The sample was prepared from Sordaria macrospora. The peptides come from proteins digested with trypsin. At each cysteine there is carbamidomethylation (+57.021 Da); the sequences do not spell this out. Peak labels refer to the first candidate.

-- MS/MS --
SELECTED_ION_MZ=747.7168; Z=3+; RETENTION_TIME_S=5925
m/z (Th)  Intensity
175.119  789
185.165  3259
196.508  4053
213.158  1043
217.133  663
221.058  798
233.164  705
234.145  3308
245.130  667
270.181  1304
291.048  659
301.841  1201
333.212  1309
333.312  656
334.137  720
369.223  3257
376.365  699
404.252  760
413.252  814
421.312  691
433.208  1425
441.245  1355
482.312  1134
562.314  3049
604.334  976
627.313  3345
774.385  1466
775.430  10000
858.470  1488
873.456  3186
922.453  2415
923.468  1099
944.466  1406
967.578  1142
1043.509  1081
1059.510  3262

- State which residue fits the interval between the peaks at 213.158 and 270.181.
  Observed 57.023, residue mass 57.021, matched to glycine (G).

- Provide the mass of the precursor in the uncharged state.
  2240.129 Da, i.e. (m/z − 1.00728) × 3.

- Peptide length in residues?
  A total of 22 residues.

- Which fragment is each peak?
  y2+ at 234.15; y3+ at 333.21; y4+ at 404.25; y6+ at 562.31; y9+ at 775.43; y10+ at 922.45; b2+ at 213.16; b3+ at 270.18; b4+ at 433.21; b6+ at 627.31; b7+ at 774.39; b8+ at 873.46; b10+ at 1059.51; y10-CH4SO+ at 858.47; a2+ at 185.17; int(PF-CO) at 217.13; int(GM(diox)) at 221.06; int(PF) at 245.13; int(ADF) at 334.14; int(PPFV) at 441.25

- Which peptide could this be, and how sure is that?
  #1 VLGM(diox)PPFVADFLM(ox)GGVSAAVSK (prob. 90%)

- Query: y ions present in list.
  y2, y3, y4, y6, y9 and y10.